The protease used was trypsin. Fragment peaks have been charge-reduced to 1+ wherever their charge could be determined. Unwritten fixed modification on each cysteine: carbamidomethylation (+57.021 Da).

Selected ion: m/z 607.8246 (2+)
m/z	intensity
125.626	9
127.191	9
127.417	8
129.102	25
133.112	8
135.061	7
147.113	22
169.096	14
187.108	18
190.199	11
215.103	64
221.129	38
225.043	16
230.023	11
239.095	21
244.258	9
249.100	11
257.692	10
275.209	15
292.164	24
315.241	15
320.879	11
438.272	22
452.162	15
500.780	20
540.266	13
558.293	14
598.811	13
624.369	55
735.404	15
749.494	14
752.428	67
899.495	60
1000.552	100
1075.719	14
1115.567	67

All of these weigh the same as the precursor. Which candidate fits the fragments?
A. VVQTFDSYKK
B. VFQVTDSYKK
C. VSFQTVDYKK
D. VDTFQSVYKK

D: VDTFQSVYKK. The matched b and y ions number 5 for A, 5 for B, 6 for C and 11 for D.

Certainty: secure, 99%
Fragment annotation: 1000.552 -> y8; 1115.567 -> y9; 752.428 -> y6; 215.103 -> b2; 899.495 -> y7; 624.369 -> y5; 129.102 -> y1-H2O; 292.164 -> int(YK); 147.113 -> y1; 438.272 -> y3; 500.780 -> y8 2+; 187.108 -> a2; 735.404 -> y6-NH3; 275.209 -> y2; 558.293 -> y9 2+; 598.811 -> precursor-H2O 2+